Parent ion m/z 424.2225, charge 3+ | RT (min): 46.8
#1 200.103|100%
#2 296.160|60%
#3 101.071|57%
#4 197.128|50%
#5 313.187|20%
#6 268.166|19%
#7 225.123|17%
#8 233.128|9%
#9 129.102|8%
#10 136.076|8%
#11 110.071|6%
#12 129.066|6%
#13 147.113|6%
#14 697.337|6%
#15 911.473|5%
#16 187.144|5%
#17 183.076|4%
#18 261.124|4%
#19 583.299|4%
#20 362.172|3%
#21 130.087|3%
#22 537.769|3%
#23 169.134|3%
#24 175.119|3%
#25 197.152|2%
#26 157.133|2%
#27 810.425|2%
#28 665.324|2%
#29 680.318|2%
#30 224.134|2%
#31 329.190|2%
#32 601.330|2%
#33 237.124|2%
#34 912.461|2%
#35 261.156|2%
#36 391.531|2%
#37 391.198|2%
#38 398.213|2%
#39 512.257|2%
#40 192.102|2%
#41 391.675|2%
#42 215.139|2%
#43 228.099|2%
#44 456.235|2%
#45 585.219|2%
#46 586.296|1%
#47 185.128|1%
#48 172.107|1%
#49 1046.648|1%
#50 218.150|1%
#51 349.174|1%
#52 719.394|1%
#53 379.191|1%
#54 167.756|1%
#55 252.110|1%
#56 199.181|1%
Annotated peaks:
  110.071 Imm-H
  129.102 y1-H2O
  130.087 y1-NH3
  136.076 Imm-Y
  147.113 y1
  169.134 a2
  197.128 b2
  261.156 y2
  349.174 y6^2+
  362.172 int. PYT
  391.198 y10^3+
  391.531 y10^3+ isotope
  398.213 y3
  456.235 y8^2+
  512.257 y4
  537.769 y9^2+
  583.299 y5
  586.296 y10^2+
  697.337 y6
  810.425 y7
  911.473 y8
First choice: VPYTINANHNK
Match probability: 99%
Mods: none; Calculated monoisotopic mass: 1269.6466 Da; Share of listed intensity explained: 26%; Bond coverage: 10 of 10; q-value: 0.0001; From protein: Protein ECM18 (ECM18, Q04623); Location: 194-204; Protein's organism: Saccharomyces cerevisiae; Stretches of unproven order: none

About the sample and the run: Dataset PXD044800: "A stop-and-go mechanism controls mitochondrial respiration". The sample was taken from Saccharomyces cerevisiae. The sample: material: mitochondria. Proteins were subjected to digestion with trypsin. Mass spectrometer used: Orbitrap Exploris 480.